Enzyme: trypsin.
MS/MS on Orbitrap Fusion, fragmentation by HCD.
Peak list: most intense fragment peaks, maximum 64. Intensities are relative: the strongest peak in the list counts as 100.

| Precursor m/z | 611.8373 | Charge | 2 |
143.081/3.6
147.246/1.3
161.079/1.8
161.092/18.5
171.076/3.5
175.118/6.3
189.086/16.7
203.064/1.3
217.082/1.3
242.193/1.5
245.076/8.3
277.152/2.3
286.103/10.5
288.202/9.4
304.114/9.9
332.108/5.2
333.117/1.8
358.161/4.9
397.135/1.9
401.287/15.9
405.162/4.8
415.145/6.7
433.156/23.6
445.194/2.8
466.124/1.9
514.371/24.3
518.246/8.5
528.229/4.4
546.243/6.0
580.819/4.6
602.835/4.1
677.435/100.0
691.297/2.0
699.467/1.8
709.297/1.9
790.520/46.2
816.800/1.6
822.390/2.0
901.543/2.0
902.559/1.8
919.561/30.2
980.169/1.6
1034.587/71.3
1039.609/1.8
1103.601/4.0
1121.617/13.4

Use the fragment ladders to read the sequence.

Precursor m/z = 611.8373, charge = 2+, neutral mass = 1221.660 Da.

The y ions, taken from the C-terminus, build up from water plus a proton (19.018):
y1 175.118: +156.100 = R
y2 288.202: +113.084 = L/I
y3 401.287: +113.085 = L/I
y4 514.371: +113.084 = L/I
y5 677.435: +163.064 = Y
y6 790.520: +113.085 = L/I
y7 919.561: +129.041 = E
y8 1034.587: +115.026 = D
y9 1121.617: +87.030 = S
What is left from the last y ion to MH+: 101.05 = T

With a proton (1.007) as the starting point, the b ladder from the N-terminus reads:
b2 189.086: +188.079 = a gap (could be G + M, or S + T, in either order)
b3 304.114: +115.028 = D
b4 433.156: +129.042 = E
b5 546.243: +113.087 = L/I
b6 709.297: +163.054 = Y
b7 822.390: +113.093 = L/I
Spacing between the final b ion and MH+ minus water: 382.27 = a stretch that the mass alone does not identify

The peptide that matches is TSDEIYLLLR, with a calculated mass of 1221.661 Da. These steps cannot tell L from I.

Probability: 0.99
Annotation:
161.092 → a2+
171.076 → b2-H2O+
175.118 → y1+
189.086 → b2+
203.064 → int(SD)
217.082 → int(DE-CO)
245.076 → int(DE)
277.152 → int(IY)
286.103 → b3-H2O+
288.202 → y2+
304.114 → b3+
332.108 → int(SDE)
358.161 → int(DEI)
401.287 → y3+
405.162 → a4+
415.145 → b4-H2O+
433.156 → b4+
445.194 → int(SDEI)
514.371 → y4+
518.246 → a5+
528.229 → b5-H2O+
546.243 → b5+
602.835 → prec-H2O++
677.435 → y5+
691.297 → b6-H2O+
709.297 → b6+
790.520 → y6+
822.390 → b7+
901.543 → y7-H2O+
919.561 → y7+
1034.587 → y8+
1103.601 → y9-H2O+
1121.617 → y9+